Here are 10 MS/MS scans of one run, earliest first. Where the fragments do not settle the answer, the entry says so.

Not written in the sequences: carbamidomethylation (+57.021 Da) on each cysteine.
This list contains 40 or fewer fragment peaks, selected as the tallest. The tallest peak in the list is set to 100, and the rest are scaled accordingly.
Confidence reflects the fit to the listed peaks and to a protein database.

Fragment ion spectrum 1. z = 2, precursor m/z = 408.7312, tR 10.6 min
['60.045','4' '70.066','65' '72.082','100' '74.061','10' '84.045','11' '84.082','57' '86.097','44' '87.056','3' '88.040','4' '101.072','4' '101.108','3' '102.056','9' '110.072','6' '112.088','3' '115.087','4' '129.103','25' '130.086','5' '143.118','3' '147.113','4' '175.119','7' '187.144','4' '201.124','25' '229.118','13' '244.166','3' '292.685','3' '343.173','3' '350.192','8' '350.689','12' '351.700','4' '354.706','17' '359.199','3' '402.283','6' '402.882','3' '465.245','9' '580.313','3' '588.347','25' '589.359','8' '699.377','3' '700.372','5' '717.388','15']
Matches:
* VEADRVK, 0.70
Precursor neutral mass: 815.448 Da
Ion assignments: 72.08 [immonium V]; 84.05 [immonium E-H2O]; 84.08 [immonium K-NH3]; 88.04 [immonium D]; 101.11 [immonium K]; 102.06 [immonium E]; 112.09 [immonium R-NH3]; 129.10 [y1-H2O]; 130.09 [y1-NH3]; 147.11 [y1]; 201.12 [a2]; 229.12 [b2]; 343.17 [internal-ADR]; 350.19 [y6-H2O++]; 350.69 [y6-NH3++]; 359.20 [y6++]; 402.28 [y3]; 588.35 [y5]; 699.38 [y6-H2O]; 717.39 [y6]

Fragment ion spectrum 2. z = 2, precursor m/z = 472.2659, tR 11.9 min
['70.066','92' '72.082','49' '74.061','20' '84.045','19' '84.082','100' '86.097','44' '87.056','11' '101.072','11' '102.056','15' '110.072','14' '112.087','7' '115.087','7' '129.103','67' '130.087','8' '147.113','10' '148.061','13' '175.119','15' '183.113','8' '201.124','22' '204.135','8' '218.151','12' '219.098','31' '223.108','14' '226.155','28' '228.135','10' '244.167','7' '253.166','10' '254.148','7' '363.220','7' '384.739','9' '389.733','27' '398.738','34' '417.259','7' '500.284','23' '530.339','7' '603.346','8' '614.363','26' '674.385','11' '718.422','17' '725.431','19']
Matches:
* LRETPKAE, 0.35
Precursor neutral mass: 942.517 Da
Ion assignments: 70.07 [immonium P]; 74.06 [immonium T]; 84.05 [immonium E-H2O]; 84.08 [immonium K-NH3]; 86.10 [immonium L/I]; 102.06 [immonium E]; 112.09 [immonium R-NH3]; 148.06 [y1]; 219.10 [y2]; 253.17 [b2-NH3]; 363.22 [b6++]; 389.73 [b7-H2O++]; 398.74 [b7++]; 500.28 [b4]; 725.43 [b6]

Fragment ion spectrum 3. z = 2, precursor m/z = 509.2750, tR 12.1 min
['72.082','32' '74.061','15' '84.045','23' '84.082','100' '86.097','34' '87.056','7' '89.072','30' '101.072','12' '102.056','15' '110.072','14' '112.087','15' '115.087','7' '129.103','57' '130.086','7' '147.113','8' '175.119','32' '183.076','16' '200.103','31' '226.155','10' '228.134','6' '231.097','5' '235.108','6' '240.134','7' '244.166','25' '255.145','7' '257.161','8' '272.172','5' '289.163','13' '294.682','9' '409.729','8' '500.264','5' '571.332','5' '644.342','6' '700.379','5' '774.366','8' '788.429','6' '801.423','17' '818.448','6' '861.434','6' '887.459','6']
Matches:
* AQTELSGRR, 0.60
Precursor neutral mass: 1016.535 Da
Ion assignments: 74.06 [immonium T]; 84.05 [immonium E-H2O]; 86.10 [immonium L/I]; 101.07 [immonium Q]; 102.06 [immonium E]; 112.09 [immonium R-NH3]; 175.12 [y1]; 183.08 [b2-NH3]; 200.10 [b2]; 294.68 [y5++]; 409.73 [y7++]; 571.33 [y5-NH3]; 700.38 [y6-NH3]; 801.42 [y7-NH3]; 818.45 [y7]

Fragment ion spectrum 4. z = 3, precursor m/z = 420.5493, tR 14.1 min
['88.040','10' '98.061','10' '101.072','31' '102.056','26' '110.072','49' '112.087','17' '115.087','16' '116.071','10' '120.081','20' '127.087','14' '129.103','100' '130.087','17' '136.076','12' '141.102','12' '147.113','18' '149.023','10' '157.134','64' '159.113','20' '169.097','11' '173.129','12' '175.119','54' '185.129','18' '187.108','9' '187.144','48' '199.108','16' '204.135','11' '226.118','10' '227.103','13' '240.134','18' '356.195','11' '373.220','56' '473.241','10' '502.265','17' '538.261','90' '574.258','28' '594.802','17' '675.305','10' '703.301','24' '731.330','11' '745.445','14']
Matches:
* ALSTRNDEPTR, 0.99
Mods: none | Elemental formula: C50H86N18O20 | Precursor neutral mass: 1258.626 Da
Ion assignments: 88.04 [immonium D]; 102.06 [immonium E]; 112.09 [immonium R-NH3]; 157.13 [a2]; 175.12 [y1]; 185.13 [b2]; 356.20 [y3-NH3]; 373.22 [y3]; 502.27 [y4]; 538.26 [y9++]; 594.80 [y10++]; 731.33 [y6]

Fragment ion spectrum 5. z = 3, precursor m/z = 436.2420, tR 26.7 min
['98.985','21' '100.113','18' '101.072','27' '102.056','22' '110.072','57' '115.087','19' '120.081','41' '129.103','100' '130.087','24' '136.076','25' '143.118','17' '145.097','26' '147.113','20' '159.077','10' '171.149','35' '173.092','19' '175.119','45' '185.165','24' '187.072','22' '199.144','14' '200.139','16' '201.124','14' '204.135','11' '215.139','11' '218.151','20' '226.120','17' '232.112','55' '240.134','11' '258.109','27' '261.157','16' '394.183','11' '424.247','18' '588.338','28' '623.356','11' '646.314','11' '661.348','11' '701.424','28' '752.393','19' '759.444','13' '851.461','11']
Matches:
* VVDAAVEKAYGGK, 0.90
Mods: none | Elemental formula: C58H95N15O19 | Precursor neutral mass: 1305.704 Da
Ion assignments: 102.06 [immonium E]; 129.10 [y1-H2O]; 130.09 [y1-NH3]; 136.08 [immonium Y]; 147.11 [y1]; 171.15 [a2]; 199.14 [b2]; 204.14 [y2]; 261.16 [y3]; 623.36 [y6]; 752.39 [y7]; 851.46 [y8]

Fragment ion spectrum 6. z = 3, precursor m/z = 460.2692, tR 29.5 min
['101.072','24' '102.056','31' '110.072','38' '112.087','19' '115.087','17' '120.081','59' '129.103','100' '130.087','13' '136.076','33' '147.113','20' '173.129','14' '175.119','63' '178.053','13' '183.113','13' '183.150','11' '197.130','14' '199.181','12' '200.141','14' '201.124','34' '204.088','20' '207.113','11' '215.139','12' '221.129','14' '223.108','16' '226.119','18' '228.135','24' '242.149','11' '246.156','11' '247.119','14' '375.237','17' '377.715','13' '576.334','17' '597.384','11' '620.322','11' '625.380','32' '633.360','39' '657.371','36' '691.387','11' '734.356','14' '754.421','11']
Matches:
* LNLRQPPNATVR, 0.99
Mods: none | Elemental formula: C59H103N21O17 | Precursor neutral mass: 1377.786 Da
Ion assignments: 101.07 [immonium Q]; 112.09 [immonium R-NH3]; 175.12 [y1]; 200.14 [a2]; 228.14 [b2]; 375.24 [y3]; 377.72 [y7++]; 576.33 [y10++]; 597.38 [a5]; 625.38 [b5]; 633.36 [y11++]; 657.37 [y6]; 754.42 [y7]

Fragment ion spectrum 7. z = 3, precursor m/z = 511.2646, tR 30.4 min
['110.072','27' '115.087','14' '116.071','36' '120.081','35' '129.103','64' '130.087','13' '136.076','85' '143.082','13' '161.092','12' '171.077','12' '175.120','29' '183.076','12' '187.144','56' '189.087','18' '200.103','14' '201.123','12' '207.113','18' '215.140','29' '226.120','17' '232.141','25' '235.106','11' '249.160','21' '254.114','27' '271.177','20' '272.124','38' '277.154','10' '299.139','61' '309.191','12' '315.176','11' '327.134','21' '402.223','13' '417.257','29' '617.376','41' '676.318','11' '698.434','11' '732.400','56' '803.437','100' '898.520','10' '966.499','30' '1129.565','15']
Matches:
* AQFASEAELKANPR, 0.90
Mods: none | Elemental formula: C66H106N20O22 | Precursor neutral mass: 1530.772 Da
Ion assignments: 120.08 [immonium F]; 175.12 [y1]; 183.08 [b2-NH3]; 200.10 [b2]; 698.43 [y6]; 898.52 [y8]; 1129.57 [b11-NH3]

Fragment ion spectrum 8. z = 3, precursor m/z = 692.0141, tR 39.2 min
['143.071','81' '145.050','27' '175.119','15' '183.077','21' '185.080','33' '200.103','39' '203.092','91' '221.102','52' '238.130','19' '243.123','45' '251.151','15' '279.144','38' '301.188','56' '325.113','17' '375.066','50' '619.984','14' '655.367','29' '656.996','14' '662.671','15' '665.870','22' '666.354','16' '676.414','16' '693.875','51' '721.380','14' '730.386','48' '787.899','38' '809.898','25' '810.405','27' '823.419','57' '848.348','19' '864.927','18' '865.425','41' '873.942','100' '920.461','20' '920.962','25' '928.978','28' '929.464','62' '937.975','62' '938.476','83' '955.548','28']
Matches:
* AQQTADEANERALRMLEK, 0.90
Mods: none | Elemental formula: C84H144N28O31S | Precursor neutral mass: 2073.020 Da
Ion assignments: 183.08 [b2-NH3]; 200.10 [b2]; 665.87 [y11++]; 721.38 [y12-H2O++]; 730.39 [y12++]; 787.90 [y13++]; 823.42 [y14++]; 864.93 [y15-H2O++]; 865.43 [y15-NH3++]; 873.94 [y15++]; 928.98 [y16-H2O++]; 929.46 [y16-NH3++]; 937.98 [y16++]; 938.48 [y16++ 13C]

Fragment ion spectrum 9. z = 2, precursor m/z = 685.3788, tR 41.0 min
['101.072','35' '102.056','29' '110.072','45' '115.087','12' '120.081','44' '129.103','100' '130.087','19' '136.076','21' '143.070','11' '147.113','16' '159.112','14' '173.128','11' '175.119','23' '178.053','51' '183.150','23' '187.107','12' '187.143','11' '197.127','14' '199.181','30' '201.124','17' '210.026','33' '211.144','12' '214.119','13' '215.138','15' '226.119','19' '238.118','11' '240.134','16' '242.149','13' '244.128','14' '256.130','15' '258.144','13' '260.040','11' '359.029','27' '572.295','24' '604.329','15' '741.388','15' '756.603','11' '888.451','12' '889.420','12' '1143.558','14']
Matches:
* LLPSAFHGTGLEK, 0.90
Mods: none | Elemental formula: C63H100N16O18 | Precursor neutral mass: 1368.743 Da
Ion assignments: 102.06 [immonium E]; 110.07 [immonium H]; 120.08 [immonium F]; 129.10 [y1-H2O]; 130.09 [y1-NH3]; 147.11 [y1]; 199.18 [a2]; 238.12 [internal-PSA-H2O]; 256.13 [internal-PSA]; 258.14 [y2-H2O]; 572.30 [y11++]; 604.33 [y6]; 741.39 [y7]; 888.45 [y8]; 1143.56 [y11]

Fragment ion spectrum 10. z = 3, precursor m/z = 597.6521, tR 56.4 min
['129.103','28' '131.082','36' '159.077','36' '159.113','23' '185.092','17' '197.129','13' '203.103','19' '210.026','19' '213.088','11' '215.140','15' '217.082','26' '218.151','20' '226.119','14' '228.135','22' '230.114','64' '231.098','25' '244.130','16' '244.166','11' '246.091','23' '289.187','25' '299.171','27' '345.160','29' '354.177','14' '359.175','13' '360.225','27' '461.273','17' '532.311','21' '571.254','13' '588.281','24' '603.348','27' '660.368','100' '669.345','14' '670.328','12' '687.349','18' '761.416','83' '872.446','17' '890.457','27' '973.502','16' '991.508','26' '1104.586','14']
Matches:
* SAALNMVITETGAATAAAK, 0.99
Mods: none | Elemental formula: C75H131N21O27S | Precursor neutral mass: 1789.934 Da
Ion assignments: 129.10 [y1-H2O]; 131.08 [a2]; 159.08 [b2]; 197.13 [internal-IT-H2O]; 203.10 [internal-TE-CO]; 213.09 [internal-TE-H2O]; 215.14 [internal-IT]; 218.15 [y2]; 226.12 [internal-AAT-H2O]; 228.14 [internal-LN]; 230.11 [b3]; 231.10 [internal-TE]; 244.13 [internal-AAT]; 246.09 [internal-NM]; 289.19 [y3]; 299.17 [internal-ALN]; 345.16 [internal-NMV]; 359.18 [internal-LNM]; 360.23 [y4]; 461.27 [y5]; 532.31 [y6]; 571.25 [b6-NH3]; 588.28 [b6]; 603.35 [y7]; 660.37 [y8]; 669.35 [b7-H2O]; 670.33 [b7-NH3]; 687.35 [b7]; 761.42 [y9]; 872.45 [y10-H2O]; 890.46 [y10]; 973.50 [y11-H2O]; 991.51 [y11]; 1104.59 [y12]

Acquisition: Protease: trypsin. The instrument was Q Exactive HF, and the fragmentation method was HCD.